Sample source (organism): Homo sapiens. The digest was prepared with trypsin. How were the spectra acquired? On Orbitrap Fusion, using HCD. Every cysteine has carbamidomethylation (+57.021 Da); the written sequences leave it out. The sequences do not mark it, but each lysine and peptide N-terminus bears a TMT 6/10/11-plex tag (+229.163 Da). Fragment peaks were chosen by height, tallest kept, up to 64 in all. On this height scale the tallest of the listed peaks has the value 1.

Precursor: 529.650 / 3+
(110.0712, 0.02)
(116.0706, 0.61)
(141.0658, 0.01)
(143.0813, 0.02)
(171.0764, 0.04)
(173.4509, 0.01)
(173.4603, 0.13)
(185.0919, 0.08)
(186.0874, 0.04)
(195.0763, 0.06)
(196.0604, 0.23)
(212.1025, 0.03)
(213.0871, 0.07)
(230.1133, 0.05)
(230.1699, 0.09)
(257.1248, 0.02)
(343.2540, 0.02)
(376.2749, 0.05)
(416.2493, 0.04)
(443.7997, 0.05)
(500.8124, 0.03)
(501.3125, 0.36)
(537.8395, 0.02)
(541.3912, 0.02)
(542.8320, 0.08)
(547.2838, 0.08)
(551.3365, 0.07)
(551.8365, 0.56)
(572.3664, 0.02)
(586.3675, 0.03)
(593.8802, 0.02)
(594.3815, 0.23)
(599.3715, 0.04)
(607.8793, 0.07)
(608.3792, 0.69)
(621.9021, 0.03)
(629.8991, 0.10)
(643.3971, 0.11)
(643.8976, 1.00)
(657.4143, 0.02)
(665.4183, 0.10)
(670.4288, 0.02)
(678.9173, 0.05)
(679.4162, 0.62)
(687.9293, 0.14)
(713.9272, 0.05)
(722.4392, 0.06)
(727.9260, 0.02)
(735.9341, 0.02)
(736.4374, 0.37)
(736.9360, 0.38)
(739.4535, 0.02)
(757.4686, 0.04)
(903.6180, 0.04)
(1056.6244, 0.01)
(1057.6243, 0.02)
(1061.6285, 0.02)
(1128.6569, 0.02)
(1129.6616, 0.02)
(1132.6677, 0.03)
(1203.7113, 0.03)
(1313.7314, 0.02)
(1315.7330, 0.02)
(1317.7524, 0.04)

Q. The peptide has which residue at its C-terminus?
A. P, proline.

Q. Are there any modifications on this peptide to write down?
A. No, none.

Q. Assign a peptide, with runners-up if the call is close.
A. WIKDTIAANP
Assignment confidence: very high, 99%
Also possible: none

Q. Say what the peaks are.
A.
643.8976	b7^2
608.3792	b6^2
679.4162	b8^2
116.0706	y1
551.8365	b5^2
736.9360	b9^2 M+1
736.4374	b9^2
501.3125	b4^2
230.1699	whole tag
542.8320	b5-H2O^2
213.0871	y2-NH3
443.7997	b3^2
230.1133	y2
416.2493	b1
599.3715	b6-H2O^2
186.0874	AN internal
212.1025	y2-H2O
727.9260	b9-NH3^2
143.0813	AA internal
257.1248	AAN internal

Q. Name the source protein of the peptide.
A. Kallikrein-2 (KLK2, P20151), residues 252 to 261.